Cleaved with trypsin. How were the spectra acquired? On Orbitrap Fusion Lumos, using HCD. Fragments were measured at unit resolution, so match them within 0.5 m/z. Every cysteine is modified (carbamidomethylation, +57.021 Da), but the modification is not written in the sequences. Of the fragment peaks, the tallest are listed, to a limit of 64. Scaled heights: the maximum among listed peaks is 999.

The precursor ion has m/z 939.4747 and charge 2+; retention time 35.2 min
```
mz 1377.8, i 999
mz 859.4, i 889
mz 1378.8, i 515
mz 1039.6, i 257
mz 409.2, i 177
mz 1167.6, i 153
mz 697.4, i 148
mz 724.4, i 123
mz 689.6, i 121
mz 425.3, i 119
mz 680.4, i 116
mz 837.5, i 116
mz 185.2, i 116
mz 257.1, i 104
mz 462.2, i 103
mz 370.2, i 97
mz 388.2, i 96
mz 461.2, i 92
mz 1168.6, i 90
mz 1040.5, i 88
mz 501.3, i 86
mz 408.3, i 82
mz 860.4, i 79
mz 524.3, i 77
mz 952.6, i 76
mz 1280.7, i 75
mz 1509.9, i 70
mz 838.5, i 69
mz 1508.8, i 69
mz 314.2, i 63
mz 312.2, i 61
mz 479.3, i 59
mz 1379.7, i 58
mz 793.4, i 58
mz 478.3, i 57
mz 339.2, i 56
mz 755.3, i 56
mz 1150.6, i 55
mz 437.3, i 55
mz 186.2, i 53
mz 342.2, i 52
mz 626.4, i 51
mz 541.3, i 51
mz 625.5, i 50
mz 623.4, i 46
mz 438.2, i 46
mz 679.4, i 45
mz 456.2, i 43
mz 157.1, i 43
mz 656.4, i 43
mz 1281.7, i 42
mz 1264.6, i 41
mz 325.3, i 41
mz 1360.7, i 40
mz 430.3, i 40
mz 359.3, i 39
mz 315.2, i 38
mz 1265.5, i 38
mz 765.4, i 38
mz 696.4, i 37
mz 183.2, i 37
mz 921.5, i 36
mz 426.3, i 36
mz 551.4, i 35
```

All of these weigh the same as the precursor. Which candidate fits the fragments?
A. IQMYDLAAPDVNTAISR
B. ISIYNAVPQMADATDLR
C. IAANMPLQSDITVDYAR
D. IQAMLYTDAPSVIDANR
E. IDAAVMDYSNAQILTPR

C, i.e. IAANMPLQSDITVDYAR.

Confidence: firm, 99%
Assigned peaks:
b2+: 185.2
a4+: 342.2
b4+: 370.2
y3+: 409.2
b5+: 501.3
y4+: 524.3
y5+: 623.4
y12-H2O++: 680.4
y12++: 689.6
y6+: 724.4
y7+: 837.5
y7+ iso1: 838.5
y8+: 952.6
y9+: 1039.6
y9+ iso1: 1040.5
y10-NH3+: 1150.6
y10+: 1167.6
y10+ iso1: 1168.6
y11+: 1280.7
y11+ iso1: 1281.7
y12-NH3+: 1360.7
y12+: 1377.8
y12+ iso1: 1378.8
y13+: 1508.8
y13+ iso1: 1509.9